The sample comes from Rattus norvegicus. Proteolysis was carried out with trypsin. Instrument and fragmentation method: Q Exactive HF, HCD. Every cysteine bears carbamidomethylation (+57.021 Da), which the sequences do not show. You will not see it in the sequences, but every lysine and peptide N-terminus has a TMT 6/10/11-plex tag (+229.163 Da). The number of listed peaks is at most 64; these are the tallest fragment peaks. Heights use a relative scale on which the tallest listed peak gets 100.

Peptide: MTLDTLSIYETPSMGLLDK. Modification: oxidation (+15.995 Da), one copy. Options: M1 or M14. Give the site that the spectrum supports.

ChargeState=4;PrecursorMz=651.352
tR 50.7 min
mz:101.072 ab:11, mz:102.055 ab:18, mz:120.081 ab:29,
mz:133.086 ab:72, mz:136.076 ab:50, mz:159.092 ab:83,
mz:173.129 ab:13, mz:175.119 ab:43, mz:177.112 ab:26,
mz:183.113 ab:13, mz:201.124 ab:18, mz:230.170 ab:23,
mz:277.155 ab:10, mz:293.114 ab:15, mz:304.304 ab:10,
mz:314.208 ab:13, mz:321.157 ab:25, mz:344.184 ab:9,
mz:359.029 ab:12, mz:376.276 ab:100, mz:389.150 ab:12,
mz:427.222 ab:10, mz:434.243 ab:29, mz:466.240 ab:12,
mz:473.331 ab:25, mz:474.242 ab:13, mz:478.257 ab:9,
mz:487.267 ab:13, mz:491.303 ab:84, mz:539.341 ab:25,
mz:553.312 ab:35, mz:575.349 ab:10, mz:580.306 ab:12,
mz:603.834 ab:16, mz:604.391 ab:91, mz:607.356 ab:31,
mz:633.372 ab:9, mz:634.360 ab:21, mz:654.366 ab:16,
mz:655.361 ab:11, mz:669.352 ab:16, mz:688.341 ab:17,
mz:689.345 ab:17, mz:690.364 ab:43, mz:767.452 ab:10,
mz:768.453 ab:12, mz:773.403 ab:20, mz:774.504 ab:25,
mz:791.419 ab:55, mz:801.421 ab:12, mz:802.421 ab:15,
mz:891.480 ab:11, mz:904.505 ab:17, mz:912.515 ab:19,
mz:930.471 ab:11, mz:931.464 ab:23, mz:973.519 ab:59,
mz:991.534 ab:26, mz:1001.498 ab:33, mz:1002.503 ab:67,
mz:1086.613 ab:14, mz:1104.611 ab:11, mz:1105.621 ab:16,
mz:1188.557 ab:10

MTLDTLSIYETPSM(+15.99)GLLDK, modified at M14. With the modification on M14 there is a fit to y8²⁺ at 553.312, b4 at 690.364 and b5 at 791.419; with it on M1 there is not.

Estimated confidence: 0.99
Labelled peaks: imm E = 102.055, imm Y = 136.076, int. LS-CO = 173.129, int. LS-H2O = 183.113, int. LS = 201.124, tag ion = 230.170, int. IY = 277.155, int. YE = 293.114, int. LSI = 314.208, y1 = 376.276, int. PSM(+15.99)G = 389.150, y2 = 491.303, y8²⁺ = 553.312, b3 = 575.349, y9²⁺ = 603.834, y3 = 604.391, b4 = 690.364, b5-H2O = 773.403, y5 = 774.504, b5 = 791.419, b6 = 904.505, b7-H2O = 973.519, b7 = 991.534, b8-H2O = 1086.613, b8 = 1104.611, y8 = 1105.621